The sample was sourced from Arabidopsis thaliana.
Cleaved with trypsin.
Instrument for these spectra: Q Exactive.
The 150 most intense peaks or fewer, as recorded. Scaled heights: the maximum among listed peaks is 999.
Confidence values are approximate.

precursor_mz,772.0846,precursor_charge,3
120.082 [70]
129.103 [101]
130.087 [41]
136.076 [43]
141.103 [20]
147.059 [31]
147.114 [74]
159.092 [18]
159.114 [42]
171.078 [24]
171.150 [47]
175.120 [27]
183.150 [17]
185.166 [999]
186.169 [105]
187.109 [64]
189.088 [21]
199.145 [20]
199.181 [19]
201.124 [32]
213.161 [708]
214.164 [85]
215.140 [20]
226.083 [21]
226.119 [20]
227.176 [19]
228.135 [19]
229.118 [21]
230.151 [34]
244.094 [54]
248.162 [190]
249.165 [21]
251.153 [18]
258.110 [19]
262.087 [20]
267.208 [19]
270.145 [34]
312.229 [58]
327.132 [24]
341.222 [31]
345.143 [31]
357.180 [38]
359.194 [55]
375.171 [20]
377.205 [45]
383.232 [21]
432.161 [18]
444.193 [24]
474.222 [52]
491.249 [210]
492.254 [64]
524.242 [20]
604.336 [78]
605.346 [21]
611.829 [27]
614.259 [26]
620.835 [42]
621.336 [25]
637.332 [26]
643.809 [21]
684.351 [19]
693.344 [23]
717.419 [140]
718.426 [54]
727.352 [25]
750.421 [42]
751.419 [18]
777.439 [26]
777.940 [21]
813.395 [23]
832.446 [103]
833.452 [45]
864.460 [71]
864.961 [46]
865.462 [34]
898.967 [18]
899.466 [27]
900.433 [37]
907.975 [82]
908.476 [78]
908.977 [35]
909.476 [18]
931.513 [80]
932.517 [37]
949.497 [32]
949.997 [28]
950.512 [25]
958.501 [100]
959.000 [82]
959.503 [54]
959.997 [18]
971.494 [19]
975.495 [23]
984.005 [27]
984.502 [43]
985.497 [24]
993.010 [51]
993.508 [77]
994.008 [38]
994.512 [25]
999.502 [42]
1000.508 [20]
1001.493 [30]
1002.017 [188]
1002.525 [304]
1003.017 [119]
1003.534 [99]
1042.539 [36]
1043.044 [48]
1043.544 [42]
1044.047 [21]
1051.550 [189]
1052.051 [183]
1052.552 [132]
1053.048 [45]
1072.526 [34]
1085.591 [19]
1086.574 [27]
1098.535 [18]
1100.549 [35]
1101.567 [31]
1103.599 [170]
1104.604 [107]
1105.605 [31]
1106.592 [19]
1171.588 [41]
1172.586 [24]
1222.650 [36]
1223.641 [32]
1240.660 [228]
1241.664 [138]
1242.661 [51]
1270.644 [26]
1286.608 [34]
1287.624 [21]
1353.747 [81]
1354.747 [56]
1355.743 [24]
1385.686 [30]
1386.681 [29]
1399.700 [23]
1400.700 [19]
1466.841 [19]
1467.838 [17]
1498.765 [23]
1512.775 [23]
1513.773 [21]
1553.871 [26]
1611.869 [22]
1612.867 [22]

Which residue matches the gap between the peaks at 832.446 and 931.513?
The difference is 99.067, which corresponds to valine (V), residue mass 99.068.

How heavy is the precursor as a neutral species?
Using (m/z − 1.00728) × 3, the mass is 2313.232 Da.

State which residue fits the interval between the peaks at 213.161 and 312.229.
A gap of 99.068 fits valine (V), residue mass 99.068.

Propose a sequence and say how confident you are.
- LVVSTSC(pam)SLLHTAVDLINETK: high

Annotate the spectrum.
129.103 y1-H2O | 130.087 y1-NH3 | 147.114 y1 | 159.114 internal-VS-CO | 171.078 internal-ST-H2O | 171.150 internal-VV-CO | 185.166 a2 | 186.169 a2 iso1 | 187.109 internal-VS | 189.088 internal-ST | 199.145 internal-VV | 199.181 internal-LL-CO | 201.124 internal-SL | 213.161 b2 | 214.164 b2 iso1 | 226.083 internal-NE-H2O | 227.176 internal-LL | 228.135 internal-IN | 229.118 internal-DL | 230.151 y2-H2O | 244.094 internal-NE | 248.162 y2 | 249.165 y2 iso1 | 251.153 internal-LH | 262.087 internal-SC(pam) | 312.229 b3 | 327.132 internal-NET-H2O | 341.222 internal-LIN | 345.143 internal-NET | 357.180 internal-INE | 359.194 y3-H2O | 375.171 internal-C(pam)SL | 377.205 y3 | 474.222 y4-NH3 | 491.249 y4 | 492.254 y4 iso1 | 604.336 y5 | 611.829 y11-H2O++ | 620.835 y11++ | 621.336 y11++ iso1 | 717.419 y6 | 718.426 y6 iso1 | 777.439 y14++ | 777.940 y14++ iso1 | 832.446 y7 | 833.452 y7 iso1 | 864.460 y15++ | 864.961 y15++ iso1 | 865.462 y15++ iso2 | 898.967 y16-H2O++ | 899.466 y16-NH3++ | 907.975 y16++ | 908.476 y16++ iso1 | 908.977 y16++ iso2 | 909.476 y16++ iso3 | 931.513 y8 | 932.517 y8 iso1 | 949.497 y17-H2O++ | 949.997 y17-H2O++ iso1 | 958.501 y17++ | 959.000 y17++ iso1 | 959.503 y17++ iso2 | 959.997 y17++ iso3 | 993.010 y18-H2O++ | 993.508 y18-NH3++ | 994.008 y18-NH3++ iso1 | 994.512 y18-NH3++ iso2 | 1002.017 y18++ | 1002.525 y18++ iso1 | 1042.539 y19-H2O++ | 1043.044 y19-H2O++ iso1 | 1043.544 y19-H2O++ iso2 | 1044.047 y19-H2O++ iso3 | 1051.550 y19++ | 1052.051 y19++ iso1 | 1052.552 y19++ iso2 | 1053.048 y19++ iso3 | 1085.591 y10-H2O | 1086.574 y10-NH3 | 1103.599 y10 | 1104.604 y10 iso1 | 1105.605 y10 iso2 | 1222.650 y11-H2O | 1240.660 y11 | 1241.664 y11 iso1 | 1242.661 y11 iso2 | 1353.747 y12 | 1354.747 y12 iso1 | 1355.743 y12 iso2 | 1466.841 y13 | 1467.838 y13 iso1 | 1553.871 y14

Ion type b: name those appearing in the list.
b2 and b3.